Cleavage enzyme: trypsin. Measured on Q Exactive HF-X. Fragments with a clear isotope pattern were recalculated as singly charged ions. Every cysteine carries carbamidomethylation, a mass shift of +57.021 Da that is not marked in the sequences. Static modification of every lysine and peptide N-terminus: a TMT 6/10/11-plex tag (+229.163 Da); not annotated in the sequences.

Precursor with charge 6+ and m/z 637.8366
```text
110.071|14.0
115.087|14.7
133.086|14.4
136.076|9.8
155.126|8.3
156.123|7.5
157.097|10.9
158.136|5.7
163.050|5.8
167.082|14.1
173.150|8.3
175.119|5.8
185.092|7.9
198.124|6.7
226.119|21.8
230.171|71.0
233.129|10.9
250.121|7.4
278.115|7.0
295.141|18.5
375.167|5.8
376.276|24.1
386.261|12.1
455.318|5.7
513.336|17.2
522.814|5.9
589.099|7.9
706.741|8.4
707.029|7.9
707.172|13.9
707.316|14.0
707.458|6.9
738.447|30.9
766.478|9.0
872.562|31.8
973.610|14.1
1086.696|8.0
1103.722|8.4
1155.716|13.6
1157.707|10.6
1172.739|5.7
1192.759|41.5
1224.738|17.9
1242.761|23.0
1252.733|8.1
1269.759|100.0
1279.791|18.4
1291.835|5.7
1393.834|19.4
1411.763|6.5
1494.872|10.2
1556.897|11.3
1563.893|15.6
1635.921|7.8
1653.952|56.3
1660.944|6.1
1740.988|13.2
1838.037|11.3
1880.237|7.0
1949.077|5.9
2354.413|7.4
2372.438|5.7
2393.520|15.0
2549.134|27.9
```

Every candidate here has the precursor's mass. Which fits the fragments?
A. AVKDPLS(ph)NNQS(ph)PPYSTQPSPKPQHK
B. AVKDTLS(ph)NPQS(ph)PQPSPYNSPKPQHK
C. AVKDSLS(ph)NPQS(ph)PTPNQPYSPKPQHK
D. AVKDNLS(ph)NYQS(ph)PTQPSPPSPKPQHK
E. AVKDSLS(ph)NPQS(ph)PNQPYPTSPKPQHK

AVKDTLS(ph)NPQS(ph)PQPSPYNSPKPQHK, labeled B. Per candidate, the matched b and y ions number 6 for A, 13 for B, 6 for C, 6 for D and 6 for E.

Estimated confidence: 0.90
Ion assignments:
mz,ion
110.071,imm. H
136.076,imm. Y
157.097,internal PS-CO
167.082,internal PS-H2O
185.092,internal PS
198.124,internal PQ-CO
226.119,internal PQ
230.171,whole tag
250.121,internal YN-CO
278.115,internal YN
375.167,internal PYN
376.276,y1
455.318,internal PK
513.336,y2
738.447,y4
872.562,b4
973.610,b5
1086.696,b6
1155.716,b7-H3PO4
1192.759,y6
1269.759,b8-H3PO4
1279.791,y7
1393.834,y8
1494.872,b10-H3PO4
1556.897,y9
1653.952,y10
1740.988,y11
1838.037,y12
1949.077,y13-NH3